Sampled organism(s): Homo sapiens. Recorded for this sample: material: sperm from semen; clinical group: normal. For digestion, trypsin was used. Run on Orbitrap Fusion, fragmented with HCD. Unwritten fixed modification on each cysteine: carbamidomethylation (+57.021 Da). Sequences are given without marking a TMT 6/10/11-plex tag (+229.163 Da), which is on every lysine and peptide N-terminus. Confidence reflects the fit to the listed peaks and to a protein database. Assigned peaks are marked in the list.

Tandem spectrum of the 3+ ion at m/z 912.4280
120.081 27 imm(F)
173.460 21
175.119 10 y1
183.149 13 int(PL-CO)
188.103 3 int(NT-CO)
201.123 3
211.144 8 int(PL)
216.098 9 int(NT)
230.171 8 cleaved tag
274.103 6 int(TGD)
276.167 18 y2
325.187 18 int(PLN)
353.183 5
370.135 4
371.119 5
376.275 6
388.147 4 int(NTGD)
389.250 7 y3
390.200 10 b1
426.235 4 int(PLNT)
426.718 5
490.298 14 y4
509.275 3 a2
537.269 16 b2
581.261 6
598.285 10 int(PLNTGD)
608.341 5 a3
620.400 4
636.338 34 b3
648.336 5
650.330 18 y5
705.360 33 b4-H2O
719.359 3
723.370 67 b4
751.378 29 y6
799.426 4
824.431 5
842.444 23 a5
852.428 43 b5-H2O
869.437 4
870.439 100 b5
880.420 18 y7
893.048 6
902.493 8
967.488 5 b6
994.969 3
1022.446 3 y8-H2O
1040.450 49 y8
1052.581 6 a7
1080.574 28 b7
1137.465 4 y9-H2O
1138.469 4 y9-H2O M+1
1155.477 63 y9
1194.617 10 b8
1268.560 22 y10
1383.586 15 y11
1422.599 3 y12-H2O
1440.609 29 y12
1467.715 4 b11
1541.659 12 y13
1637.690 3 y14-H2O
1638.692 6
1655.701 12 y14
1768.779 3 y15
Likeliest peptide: CFVSFPLNTGDLDCETCTITR
Posterior probability: 0.99
Elemental formula: C113[13C]4H184N29[15N]O39S3
Theoretical neutral mass: 2734.2604 Da
Backbone bonds with an ion: 20 of 20
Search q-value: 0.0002
From protein: Transmembrane protein 126A (TMEM126A, Q9H061)
Residues: 85-105
Organism: Homo sapiens
Order not shown by the fragments: none